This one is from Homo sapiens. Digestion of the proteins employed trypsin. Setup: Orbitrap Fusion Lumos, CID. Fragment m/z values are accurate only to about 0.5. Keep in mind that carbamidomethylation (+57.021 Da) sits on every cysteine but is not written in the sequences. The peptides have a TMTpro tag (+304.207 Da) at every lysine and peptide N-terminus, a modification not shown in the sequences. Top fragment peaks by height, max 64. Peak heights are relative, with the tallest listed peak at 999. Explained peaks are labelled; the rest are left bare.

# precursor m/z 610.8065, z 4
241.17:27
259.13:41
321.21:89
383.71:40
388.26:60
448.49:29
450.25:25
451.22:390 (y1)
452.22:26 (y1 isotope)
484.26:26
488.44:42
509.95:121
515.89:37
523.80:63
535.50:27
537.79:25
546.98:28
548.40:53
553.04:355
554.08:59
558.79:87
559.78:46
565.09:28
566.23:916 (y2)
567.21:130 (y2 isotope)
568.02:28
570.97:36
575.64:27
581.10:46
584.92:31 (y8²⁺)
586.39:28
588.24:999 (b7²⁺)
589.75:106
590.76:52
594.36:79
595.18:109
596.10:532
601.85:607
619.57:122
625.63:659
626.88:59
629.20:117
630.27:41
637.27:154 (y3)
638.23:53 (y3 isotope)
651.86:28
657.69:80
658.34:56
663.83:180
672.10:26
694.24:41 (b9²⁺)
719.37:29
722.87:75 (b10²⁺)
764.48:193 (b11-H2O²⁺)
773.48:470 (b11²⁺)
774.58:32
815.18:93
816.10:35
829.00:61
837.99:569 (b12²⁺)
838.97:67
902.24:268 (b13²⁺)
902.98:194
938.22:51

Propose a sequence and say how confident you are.
1. QREEQAEPDGTEEADK | 0.99